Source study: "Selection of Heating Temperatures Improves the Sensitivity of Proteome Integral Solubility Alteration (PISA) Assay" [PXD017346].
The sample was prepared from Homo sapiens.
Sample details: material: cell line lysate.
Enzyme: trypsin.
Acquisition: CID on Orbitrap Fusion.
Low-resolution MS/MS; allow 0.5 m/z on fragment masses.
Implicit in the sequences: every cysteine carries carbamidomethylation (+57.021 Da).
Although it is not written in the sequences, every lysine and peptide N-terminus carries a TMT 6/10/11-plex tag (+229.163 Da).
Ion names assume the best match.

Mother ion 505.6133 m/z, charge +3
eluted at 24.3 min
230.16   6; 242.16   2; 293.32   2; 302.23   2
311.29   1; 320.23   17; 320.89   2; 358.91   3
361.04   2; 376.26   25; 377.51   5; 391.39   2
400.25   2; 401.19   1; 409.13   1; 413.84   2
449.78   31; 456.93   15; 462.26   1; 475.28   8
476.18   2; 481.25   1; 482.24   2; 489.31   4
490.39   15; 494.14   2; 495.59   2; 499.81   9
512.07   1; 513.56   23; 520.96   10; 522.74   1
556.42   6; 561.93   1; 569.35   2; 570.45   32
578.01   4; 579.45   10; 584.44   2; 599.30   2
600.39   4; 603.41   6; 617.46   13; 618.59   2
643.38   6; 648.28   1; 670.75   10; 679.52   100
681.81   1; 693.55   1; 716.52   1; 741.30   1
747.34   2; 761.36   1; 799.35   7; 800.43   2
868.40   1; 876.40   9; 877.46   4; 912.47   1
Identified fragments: 376.26 (y1) | 449.78 (b6 2+) | 489.31 (y2) | 490.39 (b2) | 499.81 (precursor-H2O 3+) | 513.56 (y7 2+ or b7 2+) | 570.45 (b8 2+) | 578.01 (y8 2+) | 600.39 (y3-NH3) | 617.46 (y3) | 618.59 (y3 iso1)
Peptide matches:
1) MESALDQLK, carrying a sodium ion in place of a proton (+21.982 Da) at an undetermined site - very likely
Source protein: Transaldolase (TALDO1, P37837) | Species: Homo sapiens | Measured neutral mass: 1513.818 Da